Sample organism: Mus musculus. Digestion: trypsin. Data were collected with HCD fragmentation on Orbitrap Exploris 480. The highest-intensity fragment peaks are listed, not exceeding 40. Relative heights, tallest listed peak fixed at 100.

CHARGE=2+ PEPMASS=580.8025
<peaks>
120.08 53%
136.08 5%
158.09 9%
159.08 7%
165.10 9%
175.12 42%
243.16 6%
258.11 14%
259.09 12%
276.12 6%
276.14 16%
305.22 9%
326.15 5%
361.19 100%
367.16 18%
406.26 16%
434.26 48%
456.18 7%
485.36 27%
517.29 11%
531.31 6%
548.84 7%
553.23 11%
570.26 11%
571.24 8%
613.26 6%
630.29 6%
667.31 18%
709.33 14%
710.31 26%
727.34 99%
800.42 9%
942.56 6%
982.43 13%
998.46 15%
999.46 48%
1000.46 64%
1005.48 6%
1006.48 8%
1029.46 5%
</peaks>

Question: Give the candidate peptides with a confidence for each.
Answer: [TMTpro]-EPPGDGER - probable, 95%

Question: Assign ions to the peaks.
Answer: y3 = 361.19, y7 = 727.34, b1 = 434.26, y1 = 175.12, y7-NH3 = 710.31, int(PPGD) = 367.16, a1 = 406.26, y7-H2O = 709.33, int(PPGDGE) = 553.23, y1-NH3 = 158.09, whole tag = 305.22, b5 = 800.42, int(PGDGE) = 456.18, b2 = 531.31, y6-NH3 = 613.26, y6 = 630.29

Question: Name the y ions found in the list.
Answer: y1, y3, y6 and y7.

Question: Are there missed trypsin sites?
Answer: None.

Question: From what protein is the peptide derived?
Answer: Immunoglobulin-like domain-containing receptor 2 (Ildr2, B5TVM2), residues 499 to 506.

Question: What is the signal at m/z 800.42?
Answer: You are looking at b5 at m/z 800.42, which corresponds to the first 5 residues (EPPGD), charge 1+.